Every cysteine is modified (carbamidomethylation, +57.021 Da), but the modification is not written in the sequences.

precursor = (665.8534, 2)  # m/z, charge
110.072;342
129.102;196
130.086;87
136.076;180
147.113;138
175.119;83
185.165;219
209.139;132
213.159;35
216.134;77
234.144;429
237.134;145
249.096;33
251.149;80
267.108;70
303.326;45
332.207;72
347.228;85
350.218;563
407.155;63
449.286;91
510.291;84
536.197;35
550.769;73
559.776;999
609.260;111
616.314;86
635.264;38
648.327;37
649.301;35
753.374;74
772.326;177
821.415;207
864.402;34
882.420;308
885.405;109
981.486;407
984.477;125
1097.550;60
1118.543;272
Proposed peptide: VIHVENEYISK, probability 0.99
Modified residues: none | Mass error: -0.5 ppm | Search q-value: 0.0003 | Precursor neutral mass: 1329.692 Da | Order taken from the database: N6-E7
Peak annotations:
ion	m/z
H immonium	110.072
y1-H2O	129.102
y1-NH3	130.086
Y immonium	136.076
y1	147.113
a2	185.165
int. HV-CO	209.139
b2	213.159
y2-H2O	216.134
y2	234.144
int. HV	237.134
int. IH	251.149
b3-H2O	332.207
y3	347.228
b3	350.218
int. NEY	407.155
b4	449.286
y4	510.291
int. ENEY	536.197
y9-H2O++	550.769
y9++	559.776
y10++	616.314
y6	753.374
b7	821.415
y7-H2O	864.402
y7	882.420
y8	981.486
b8	984.477
b9	1097.550
y9	1118.543

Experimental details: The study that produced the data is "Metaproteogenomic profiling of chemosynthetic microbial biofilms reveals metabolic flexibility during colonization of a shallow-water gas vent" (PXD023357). Sample details: organism: microbial mat metagenome (Epsilon- and Gammaproteobacteria); material: filamentous microbial biofilm; setting: shallow-water marine gas vent, about 3 m depth; extract: total protein, Laemmli buffer and urea, in-gel trypsin digest; method: label-free nanoLC-MS/MS, C18, Q Exactive HF, data-dependent acquisition. The proteins were cleaved with trypsin.